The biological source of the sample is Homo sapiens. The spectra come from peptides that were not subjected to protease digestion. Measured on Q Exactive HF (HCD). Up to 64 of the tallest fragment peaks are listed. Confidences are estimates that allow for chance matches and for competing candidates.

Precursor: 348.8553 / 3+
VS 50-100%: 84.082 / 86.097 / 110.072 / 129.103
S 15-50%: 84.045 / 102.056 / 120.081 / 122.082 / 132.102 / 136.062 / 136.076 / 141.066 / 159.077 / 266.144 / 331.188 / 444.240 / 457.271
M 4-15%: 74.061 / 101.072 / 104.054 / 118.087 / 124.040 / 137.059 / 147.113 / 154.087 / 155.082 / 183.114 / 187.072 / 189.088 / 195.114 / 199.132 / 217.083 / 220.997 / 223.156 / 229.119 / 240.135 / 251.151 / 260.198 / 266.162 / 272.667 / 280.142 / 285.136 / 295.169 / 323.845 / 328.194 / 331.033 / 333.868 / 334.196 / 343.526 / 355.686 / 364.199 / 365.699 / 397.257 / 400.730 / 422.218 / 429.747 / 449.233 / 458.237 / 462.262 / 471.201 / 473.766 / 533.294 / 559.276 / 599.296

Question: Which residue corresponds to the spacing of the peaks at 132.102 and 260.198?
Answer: The two peaks differ by 128.096; this matches lysine (K), residue mass 128.095.

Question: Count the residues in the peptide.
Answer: It contains 9 residues.

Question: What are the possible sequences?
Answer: {"GEKGEFHKL": 0.99}

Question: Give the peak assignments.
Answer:
110.072  H immonium
86.097  L/I immonium
84.082  K-17 immonium
159.077  a_2
120.081  F immonium
132.102  y_1
102.056  E immonium
84.045  E-18 immonium
187.072  b_2
260.198  y_2
397.257  y_3
272.667  y_4^2
429.747  y_7^2
365.699  y_6^2
199.132  y_3^2
471.201  internal GEFH

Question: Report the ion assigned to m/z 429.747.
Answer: What appears at m/z 429.747 is y_7^2, namely the last 7 residues (KGEFHKL), charge 2+.